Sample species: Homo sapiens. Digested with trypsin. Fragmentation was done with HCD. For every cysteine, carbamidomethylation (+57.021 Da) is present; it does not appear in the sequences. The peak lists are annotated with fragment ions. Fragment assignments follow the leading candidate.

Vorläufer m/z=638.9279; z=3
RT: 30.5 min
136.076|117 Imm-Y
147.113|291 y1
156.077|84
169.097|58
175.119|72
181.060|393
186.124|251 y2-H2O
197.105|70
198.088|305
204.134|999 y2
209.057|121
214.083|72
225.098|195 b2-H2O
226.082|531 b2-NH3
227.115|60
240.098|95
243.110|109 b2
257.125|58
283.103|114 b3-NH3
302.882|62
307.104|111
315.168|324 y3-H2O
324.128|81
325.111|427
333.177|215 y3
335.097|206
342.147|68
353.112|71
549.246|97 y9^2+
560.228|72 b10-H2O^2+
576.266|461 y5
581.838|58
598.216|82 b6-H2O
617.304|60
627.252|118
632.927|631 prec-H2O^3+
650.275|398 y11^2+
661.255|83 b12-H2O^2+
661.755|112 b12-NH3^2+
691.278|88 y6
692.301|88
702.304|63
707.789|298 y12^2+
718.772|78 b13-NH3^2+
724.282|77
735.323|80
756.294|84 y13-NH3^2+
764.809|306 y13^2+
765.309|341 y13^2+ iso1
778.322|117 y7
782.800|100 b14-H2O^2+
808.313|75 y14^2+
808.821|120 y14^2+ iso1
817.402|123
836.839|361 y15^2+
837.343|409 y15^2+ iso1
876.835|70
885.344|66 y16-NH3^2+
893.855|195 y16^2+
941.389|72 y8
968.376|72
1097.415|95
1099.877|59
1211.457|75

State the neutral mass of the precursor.
M = (m/z − 1.00728) × 3 = 1913.762 Da.

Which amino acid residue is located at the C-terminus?
Lysine, K.

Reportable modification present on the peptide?
No, there is none to report.

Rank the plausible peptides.
1. QNGSNDSDRYSDNEEGK 99%

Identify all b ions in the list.
b2.